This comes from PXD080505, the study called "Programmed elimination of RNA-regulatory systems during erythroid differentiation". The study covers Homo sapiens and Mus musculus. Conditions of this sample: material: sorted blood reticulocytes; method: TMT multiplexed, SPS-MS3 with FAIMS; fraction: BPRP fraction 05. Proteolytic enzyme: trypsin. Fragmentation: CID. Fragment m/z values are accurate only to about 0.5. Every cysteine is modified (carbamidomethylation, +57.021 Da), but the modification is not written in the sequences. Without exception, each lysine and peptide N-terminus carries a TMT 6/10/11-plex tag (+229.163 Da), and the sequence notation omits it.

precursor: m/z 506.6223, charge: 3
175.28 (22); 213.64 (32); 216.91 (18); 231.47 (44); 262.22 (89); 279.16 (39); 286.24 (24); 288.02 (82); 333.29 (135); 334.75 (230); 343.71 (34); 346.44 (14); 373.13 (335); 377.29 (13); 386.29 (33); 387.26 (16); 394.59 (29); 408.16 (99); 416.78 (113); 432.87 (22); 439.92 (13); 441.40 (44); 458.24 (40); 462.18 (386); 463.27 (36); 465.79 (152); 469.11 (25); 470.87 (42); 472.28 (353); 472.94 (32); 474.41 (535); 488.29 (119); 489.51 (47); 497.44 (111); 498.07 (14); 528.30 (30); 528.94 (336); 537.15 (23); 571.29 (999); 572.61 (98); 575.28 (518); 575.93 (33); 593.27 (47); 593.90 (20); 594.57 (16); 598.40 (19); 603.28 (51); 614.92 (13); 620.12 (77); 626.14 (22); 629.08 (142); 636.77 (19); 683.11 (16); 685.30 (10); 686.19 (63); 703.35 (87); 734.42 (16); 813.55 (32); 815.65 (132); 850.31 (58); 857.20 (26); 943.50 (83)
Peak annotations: 571.29 = b3, 474.41 = y8²⁺, 575.28 = y5, 462.18 = y4, 472.28 = b6²⁺, 528.94 = b7²⁺, 334.75 = b4²⁺, 629.08 = b9²⁺, 333.29 = y3, 416.78 = y7-H2O²⁺, 408.16 = b5²⁺, 262.22 = y2, 703.35 = y6, 943.50 = b6, 288.02 = y5²⁺, 850.31 = y7, 593.27 = b8²⁺, 458.24 = b2, 279.16 = y5-H2O²⁺
Shortlist:
#1 EVIPFQLEASR	99%
Modified residues: only the fixed ones
Calculated mass: 1516.8452 Da
Mass error: -0.1 ppm
Matched intensity: 69%
Bond coverage: 8 of 10
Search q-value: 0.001
Neutral mass: 1516.845 Da